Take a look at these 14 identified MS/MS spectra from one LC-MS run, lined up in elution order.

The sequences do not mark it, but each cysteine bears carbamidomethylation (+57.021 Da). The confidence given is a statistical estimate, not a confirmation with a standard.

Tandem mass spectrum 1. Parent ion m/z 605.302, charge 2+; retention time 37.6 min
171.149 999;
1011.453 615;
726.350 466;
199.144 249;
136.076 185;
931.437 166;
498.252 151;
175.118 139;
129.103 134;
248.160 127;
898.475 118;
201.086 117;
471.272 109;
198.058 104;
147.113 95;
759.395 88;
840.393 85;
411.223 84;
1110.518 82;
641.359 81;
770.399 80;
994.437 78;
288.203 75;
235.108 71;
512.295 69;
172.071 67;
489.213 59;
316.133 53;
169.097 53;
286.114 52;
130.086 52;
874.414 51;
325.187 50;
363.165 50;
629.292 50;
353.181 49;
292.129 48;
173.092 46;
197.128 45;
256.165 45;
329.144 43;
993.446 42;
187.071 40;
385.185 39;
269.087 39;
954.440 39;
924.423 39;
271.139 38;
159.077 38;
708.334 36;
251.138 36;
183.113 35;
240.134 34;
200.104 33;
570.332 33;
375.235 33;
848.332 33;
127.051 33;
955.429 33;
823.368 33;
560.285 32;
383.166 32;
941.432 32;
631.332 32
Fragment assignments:
mz,ion
129.103,y1-H2O
130.086,y1-NH3
136.076,imm(Y)
147.113,y1
171.149,a2
172.071,int. GN
199.144,b2
248.160,y2
256.165,b3
271.139,int. VGN
286.114,int. GNN
316.133,int. PMS
353.181,b4-NH3
383.166,int. GNNP
385.185,int. VGNN
411.223,y3
498.252,y4
629.292,y5
708.334,y6-H2O
726.350,y6
823.368,y7-NH3
840.393,y7
954.440,y8
993.446,y9-H2O
994.437,y9-NH3
1011.453,y9
1110.518,y10
Potential peptides:
1. VVGNNPMSYTK (99%)

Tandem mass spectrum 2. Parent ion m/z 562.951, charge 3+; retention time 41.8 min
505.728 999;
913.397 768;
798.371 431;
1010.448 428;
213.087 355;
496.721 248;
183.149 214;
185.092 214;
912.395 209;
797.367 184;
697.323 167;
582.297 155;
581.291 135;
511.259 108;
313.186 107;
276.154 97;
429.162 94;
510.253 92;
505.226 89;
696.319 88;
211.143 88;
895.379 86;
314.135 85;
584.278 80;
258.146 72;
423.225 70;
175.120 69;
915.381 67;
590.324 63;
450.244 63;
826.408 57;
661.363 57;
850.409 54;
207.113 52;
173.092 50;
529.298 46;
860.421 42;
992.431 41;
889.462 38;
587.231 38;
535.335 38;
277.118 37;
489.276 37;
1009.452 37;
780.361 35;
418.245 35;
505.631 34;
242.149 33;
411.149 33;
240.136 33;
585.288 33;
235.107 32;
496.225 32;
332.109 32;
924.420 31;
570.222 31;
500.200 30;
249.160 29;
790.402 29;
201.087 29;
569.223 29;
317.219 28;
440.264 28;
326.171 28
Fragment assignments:
mz,ion
175.120,y1
418.245,y4
489.276,y5
505.226,b9-NH3^2
584.278,b5
590.324,y6
661.363,y7
790.402,y8
826.408,b7
1009.452,b9-NH3
Potential peptides:
1. SRNPELEAEATASGVR (90%)
Probably mixed in: LPDTDASFEK/2 at m/z 561.77, with b2 211.143, y2 276.154, b3 326.171, y3 423.225, y4 510.253, y5 581.291, y6 696.319, y7 797.367, y8 912.395

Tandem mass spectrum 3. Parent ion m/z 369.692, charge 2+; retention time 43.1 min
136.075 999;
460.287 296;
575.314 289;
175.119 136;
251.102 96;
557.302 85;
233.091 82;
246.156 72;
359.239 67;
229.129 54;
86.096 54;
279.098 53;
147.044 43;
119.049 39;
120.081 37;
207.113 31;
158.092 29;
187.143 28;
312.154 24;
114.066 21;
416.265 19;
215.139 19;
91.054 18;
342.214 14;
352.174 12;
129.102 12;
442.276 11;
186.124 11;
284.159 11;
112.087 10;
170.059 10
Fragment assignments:
mz,ion
86.096,imm(L/I)
129.102,y1-H2O
136.075,imm(Y)
186.124,y2-H2O
233.091,b2-H2O
251.102,b2
557.302,y6-H2O
575.314,y6
Potential peptides:
1. YSNGLGK (85%)

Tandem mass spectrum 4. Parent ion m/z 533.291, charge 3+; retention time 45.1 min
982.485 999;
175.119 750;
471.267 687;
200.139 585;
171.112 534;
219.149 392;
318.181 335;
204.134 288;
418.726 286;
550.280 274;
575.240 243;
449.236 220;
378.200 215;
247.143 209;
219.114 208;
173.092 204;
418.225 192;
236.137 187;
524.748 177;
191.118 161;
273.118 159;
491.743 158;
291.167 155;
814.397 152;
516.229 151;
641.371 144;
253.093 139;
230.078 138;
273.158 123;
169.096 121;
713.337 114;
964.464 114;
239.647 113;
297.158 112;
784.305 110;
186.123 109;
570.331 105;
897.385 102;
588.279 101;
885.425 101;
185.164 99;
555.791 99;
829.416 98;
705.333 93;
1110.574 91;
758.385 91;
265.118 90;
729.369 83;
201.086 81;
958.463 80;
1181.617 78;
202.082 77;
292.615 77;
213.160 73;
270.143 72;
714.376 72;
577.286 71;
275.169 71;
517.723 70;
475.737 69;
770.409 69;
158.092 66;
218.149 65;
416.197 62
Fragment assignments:
mz,ion
171.112,b2
186.123,y2-H2O
204.134,y2
270.143,int. PAT
273.158,y3-H2O
291.167,y3
318.181,b3
378.200,y4
449.236,y5
491.743,y10^2
550.280,y6
555.791,y11^2
713.337,y7
714.376,y14^2
814.397,y8
885.425,y9
964.464,y10-H2O
982.485,y10
1110.574,y11
1181.617,y12
Potential peptides:
1. VAFVAKPATYTASSGK (99%)

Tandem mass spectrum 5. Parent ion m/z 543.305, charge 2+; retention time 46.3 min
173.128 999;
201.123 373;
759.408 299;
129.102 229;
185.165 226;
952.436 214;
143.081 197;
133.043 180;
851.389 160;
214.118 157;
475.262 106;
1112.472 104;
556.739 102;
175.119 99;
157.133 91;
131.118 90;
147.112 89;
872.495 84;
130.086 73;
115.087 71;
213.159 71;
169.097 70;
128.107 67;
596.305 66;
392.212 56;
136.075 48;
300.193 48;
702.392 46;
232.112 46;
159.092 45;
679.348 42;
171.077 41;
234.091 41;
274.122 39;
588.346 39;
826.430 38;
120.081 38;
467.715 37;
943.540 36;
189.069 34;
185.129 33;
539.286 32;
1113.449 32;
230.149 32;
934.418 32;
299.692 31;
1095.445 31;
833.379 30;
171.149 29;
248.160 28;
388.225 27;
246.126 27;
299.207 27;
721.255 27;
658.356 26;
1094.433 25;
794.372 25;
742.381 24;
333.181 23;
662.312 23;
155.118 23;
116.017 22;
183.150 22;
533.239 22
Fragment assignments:
mz,ion
115.087,a2
143.081,b2
175.119,y1
214.118,b3
475.262,y5
588.346,y6
702.392,y7
742.381,y8-NH3
759.408,y8
872.495,y9
943.540,y10
Potential peptides:
1. AAALGNLSAAAR (99%)

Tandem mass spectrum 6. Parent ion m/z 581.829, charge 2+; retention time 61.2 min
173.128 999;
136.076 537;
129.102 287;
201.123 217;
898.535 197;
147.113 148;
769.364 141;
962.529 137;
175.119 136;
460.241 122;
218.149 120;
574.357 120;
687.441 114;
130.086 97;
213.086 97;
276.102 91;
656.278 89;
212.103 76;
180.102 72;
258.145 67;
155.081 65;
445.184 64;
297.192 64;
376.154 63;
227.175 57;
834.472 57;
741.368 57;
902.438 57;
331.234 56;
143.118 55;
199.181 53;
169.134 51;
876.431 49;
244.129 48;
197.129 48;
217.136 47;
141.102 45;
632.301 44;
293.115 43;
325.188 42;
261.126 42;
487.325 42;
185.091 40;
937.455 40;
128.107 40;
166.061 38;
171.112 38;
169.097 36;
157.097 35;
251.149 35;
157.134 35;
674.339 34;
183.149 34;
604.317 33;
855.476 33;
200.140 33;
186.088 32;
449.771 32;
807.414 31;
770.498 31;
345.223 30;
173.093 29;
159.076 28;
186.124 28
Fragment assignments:
mz,ion
129.102,y1-H2O
130.086,y1-NH3
147.113,y1
173.128,a2
200.140,y2-H2O
201.123,b2
218.149,y2
244.129,int. SGV
258.145,b3
276.102,int. GAM[Oxidation]
331.234,y3
487.325,y5
574.357,y6
687.441,y7
834.472,y8
898.535,y10-CH4SO
962.529,y10
Potential peptides:
1. TVGAM[Oxidation]LSGVIAK (99%)

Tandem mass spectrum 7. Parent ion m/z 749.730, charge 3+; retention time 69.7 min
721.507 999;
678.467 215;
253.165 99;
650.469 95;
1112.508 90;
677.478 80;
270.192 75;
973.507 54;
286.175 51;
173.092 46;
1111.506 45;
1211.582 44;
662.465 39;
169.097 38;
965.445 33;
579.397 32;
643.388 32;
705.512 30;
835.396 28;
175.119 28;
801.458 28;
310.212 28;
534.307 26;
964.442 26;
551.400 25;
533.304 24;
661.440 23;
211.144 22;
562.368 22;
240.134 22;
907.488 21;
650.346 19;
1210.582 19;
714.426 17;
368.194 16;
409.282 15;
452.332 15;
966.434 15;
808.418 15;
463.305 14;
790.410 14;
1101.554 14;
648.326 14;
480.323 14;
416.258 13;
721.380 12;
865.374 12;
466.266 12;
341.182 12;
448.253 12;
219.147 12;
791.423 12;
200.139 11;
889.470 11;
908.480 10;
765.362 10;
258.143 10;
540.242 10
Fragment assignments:
mz,ion
175.119,y1
270.192,y2-H2O
341.182,b4
416.258,y3
643.388,y6
714.426,y7
790.410,b9-H2O
801.458,y8
808.418,b9
889.470,b10-H2O
907.488,b10
973.507,y10
1101.554,y11
Potential peptides:
1. TPAATPPATVPAAQGDSAGAVQIR (90%)

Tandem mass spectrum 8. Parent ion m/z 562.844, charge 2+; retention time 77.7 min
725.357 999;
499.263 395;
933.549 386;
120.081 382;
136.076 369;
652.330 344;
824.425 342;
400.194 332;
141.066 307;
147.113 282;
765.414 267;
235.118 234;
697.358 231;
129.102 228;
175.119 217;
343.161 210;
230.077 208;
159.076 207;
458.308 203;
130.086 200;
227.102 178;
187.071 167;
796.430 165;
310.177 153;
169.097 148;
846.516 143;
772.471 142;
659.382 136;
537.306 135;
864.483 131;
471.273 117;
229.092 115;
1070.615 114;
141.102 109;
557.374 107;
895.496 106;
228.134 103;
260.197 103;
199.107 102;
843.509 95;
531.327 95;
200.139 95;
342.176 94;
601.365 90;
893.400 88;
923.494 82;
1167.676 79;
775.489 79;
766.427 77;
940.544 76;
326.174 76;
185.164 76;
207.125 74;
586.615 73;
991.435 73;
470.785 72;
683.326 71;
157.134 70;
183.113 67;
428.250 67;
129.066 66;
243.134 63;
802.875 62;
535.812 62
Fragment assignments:
mz,ion
157.134,a2
175.119,y1
470.785,y9^2
531.327,y5
659.382,y6
772.471,y7
843.509,y8
933.549,b10-NH3
Potential peptides:
1. LAPALQALATR (90%)

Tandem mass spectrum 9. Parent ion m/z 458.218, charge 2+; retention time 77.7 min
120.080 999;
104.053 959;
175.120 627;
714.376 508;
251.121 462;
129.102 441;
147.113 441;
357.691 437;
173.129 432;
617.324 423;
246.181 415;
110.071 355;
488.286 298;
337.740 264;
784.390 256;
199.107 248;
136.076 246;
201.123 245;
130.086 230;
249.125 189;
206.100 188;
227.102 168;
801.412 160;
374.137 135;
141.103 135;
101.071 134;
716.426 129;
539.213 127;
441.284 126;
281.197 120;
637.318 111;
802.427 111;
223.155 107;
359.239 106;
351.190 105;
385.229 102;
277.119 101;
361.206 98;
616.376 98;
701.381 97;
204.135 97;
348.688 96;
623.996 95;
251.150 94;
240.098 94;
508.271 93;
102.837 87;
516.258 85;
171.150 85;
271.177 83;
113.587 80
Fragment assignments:
mz,ion
104.053,imm(M)
120.080,imm(F)
129.102,y1-H2O
130.086,y1-NH3
147.113,y1
246.181,y2
251.121,a2
361.206,y3
508.271,y4
539.213,int. FEFD
637.318,y5
784.390,y6
Potential peptides:
1. MFEFDVK (99%)

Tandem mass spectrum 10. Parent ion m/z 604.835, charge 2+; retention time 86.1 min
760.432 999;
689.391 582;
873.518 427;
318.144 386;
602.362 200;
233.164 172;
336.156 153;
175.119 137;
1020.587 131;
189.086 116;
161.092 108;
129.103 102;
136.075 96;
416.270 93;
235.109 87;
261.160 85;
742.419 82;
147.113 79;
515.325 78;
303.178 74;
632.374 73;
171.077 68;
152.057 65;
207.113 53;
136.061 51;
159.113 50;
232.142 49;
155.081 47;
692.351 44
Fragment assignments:
mz,ion
161.092,a2
171.077,b2-H2O
175.119,y1
189.086,b2
207.113,int. SF-CO
232.142,y2
233.164,int. FL-CO
235.109,int. SF
261.160,int. FL
303.178,y3
318.144,b3-H2O
336.156,b3
416.270,y4
515.325,y5
602.362,y6
689.391,y7
742.419,y8-H2O
760.432,y8
873.518,y9
1020.587,y10
Potential peptides:
1. TSFLASSVLAGR (99%)

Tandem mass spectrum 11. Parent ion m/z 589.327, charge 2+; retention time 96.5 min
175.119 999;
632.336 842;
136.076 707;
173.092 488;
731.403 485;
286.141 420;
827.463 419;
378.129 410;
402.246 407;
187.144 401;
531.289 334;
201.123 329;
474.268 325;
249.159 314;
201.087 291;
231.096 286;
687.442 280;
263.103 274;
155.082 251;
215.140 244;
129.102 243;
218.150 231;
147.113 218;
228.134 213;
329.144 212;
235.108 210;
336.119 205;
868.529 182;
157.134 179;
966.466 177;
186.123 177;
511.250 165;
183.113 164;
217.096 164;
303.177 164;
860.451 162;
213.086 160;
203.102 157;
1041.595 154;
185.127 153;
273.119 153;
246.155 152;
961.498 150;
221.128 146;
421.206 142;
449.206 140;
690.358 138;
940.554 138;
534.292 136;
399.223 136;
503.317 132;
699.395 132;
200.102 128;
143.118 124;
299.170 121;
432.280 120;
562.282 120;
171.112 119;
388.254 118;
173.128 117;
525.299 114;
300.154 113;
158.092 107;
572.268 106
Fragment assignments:
mz,ion
129.102,y1-H2O
147.113,y1
201.123,y2-NH3
218.150,y2
235.108,a2
263.103,b2
378.129,b3
432.280,y4
503.317,y5
687.442,y7
Potential peptides:
1. FDDIALATLAK (90%)

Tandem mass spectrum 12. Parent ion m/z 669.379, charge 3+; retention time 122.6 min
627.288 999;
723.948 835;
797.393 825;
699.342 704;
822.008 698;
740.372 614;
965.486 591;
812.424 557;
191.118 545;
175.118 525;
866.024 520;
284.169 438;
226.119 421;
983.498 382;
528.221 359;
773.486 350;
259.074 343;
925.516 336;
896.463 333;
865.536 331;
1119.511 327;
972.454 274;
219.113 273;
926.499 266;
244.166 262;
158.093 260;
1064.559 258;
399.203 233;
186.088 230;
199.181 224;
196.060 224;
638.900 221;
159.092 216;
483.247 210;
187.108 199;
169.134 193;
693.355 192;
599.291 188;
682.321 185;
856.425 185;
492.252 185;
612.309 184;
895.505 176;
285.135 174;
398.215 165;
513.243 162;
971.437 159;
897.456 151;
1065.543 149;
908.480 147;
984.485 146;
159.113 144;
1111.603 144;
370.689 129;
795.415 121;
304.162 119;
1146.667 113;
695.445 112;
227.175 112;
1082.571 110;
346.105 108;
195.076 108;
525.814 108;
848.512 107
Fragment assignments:
mz,ion
158.093,y1-NH3
175.118,y1
259.074,b2-H2O
346.105,b3-H2O
525.814,y9^2
638.900,y11^2
695.445,y12^2
723.948,y13^2
773.486,y14^2
822.008,y15^2
848.512,y7-NH3
865.536,y7
1146.667,y10-NH3
Potential peptides:
1. EM[Oxidation]SPVGLLLNAPRPNLLR (90%)
Probably mixed in: HFDQVIGVSVLLSVDNHK/3 at m/z 669.69, with b2 285.135, y3 398.215, y4 513.243, b4 528.221, y5 612.309, b5 627.288, y6 699.342, b6 740.372, b7 797.393, y7 812.424, b8 896.463, y8 925.516, b9 983.498, b10 1082.571

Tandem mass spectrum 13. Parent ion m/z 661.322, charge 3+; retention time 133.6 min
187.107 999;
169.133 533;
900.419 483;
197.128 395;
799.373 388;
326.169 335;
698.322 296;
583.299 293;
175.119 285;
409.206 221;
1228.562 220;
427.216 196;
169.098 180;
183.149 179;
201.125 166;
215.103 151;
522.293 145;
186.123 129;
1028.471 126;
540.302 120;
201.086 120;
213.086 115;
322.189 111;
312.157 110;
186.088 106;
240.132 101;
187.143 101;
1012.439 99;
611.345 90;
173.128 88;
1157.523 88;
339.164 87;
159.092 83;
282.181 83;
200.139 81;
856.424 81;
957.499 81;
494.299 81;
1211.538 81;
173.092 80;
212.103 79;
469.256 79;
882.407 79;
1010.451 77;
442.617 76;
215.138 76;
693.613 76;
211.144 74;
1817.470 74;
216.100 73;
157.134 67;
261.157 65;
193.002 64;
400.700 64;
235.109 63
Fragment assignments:
mz,ion
169.133,int. VP-CO
173.092,int. AE-CO
175.119,y1
187.107,a2
187.143,int. TI-CO
197.128,int. VP
201.086,int. AE
215.103,b2
215.138,int. TI
312.157,b3
322.189,y2
326.169,int. PVE
427.216,int. PVET
469.256,y3
540.302,int. PVETI
583.299,y4
611.345,int. PVETIA
698.322,y5
799.373,y6
882.407,y7-H2O
900.419,y7
1028.471,y8
1157.523,y9
1211.538,y10-NH3
1228.562,y10
Potential peptides:
1. DVPVETIAEQTTDNFFR (99%)

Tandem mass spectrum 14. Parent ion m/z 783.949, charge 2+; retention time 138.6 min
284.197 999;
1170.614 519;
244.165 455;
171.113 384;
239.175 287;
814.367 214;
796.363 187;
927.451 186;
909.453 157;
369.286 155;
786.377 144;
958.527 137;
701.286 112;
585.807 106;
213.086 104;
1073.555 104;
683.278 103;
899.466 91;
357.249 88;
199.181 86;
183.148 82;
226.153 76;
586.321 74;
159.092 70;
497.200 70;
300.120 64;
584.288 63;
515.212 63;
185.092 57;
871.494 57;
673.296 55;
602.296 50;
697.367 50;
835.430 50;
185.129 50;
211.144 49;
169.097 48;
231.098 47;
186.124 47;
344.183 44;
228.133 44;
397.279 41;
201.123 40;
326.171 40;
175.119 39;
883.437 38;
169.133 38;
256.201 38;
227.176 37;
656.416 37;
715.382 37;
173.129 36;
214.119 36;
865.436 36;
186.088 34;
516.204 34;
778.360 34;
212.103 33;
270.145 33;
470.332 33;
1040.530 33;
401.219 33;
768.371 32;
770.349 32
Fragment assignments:
mz,ion
159.092,imm(W)
171.113,b2
183.148,int. LP-CO
185.092,int. PD-CO
199.181,int. LL-CO
211.144,int. LP
213.086,int. PD
226.153,y2-H2O
227.176,int. LL
244.165,y2
256.201,a3
284.197,b3
300.120,int. PDS
326.171,int. LPD
357.249,y3
369.286,a4
397.279,b4
401.219,int. TWL
470.332,y4
515.212,int. PDSGGT
585.807,y11^2
656.416,y5
871.494,y8
958.527,y9
1073.555,y10
1170.614,y11
Potential peptides:
1. IGLLPDSGGTWLLPK (99%)

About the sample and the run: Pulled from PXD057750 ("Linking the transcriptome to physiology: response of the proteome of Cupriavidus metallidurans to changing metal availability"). Sample origin: Cupriavidus metallidurans CH34. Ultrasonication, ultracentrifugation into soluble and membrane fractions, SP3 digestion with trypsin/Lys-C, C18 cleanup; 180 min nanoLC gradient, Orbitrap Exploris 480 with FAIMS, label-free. Proteins were digested with trypsin. Which instrument and fragmentation? Orbitrap Exploris 480 and HCD.